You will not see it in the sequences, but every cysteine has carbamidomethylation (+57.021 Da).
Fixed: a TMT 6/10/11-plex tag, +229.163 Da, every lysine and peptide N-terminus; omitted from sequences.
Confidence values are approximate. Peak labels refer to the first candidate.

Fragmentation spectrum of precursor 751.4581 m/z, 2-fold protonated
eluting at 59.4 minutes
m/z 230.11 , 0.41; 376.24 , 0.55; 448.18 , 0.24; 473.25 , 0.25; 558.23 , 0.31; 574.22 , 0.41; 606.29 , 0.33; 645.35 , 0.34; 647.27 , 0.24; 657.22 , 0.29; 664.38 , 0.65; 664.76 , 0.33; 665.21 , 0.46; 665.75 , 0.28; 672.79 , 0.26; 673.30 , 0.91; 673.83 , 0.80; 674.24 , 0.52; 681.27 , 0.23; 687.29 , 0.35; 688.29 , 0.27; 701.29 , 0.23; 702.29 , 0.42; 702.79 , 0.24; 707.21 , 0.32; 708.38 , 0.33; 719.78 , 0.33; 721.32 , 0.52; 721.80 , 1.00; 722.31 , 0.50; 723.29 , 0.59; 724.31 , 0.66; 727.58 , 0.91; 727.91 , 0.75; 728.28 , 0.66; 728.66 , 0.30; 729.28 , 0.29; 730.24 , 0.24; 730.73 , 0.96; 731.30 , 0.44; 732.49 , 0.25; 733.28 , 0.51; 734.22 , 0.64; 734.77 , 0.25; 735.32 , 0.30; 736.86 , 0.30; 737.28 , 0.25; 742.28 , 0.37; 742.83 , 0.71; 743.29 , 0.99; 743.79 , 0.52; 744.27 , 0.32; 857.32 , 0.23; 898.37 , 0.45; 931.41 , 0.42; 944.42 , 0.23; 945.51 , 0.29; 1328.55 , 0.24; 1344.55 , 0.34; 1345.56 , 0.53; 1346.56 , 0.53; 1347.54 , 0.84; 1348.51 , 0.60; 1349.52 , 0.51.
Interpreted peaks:
* 645.35 = y(3) +LKR
* 944.42 = y(6) +VAE
* 473.25 = y(6)^2
* 558.23 = b(3) +AQE
* 657.22 = b(4) +V
* 728.28 = b(5) +A
* 857.32 = b(6) +E
* 742.83 = precursor-H2O^2
Sequences that fit: {"AQEVAELKR": "90%"}
Modifications: only the fixed ones; Elemental formula: C60[13C]8H118N16[15N]2O19; Precursor error: -0.9 ppm; Share of listed intensity explained: 11%; Bonds covered: 4 of 8; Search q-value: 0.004

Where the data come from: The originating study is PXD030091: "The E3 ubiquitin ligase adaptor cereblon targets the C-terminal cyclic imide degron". The study covers Homo sapiens and Bos taurus. Sample conditions: strain: MM.1S; material: cells. The peptides come from proteins digested with trypsin. The peptide ions were fragmented by CID; the mass spectrometer was Orbitrap Fusion Lumos. The fragment scans are low resolution (about ±0.5 m/z).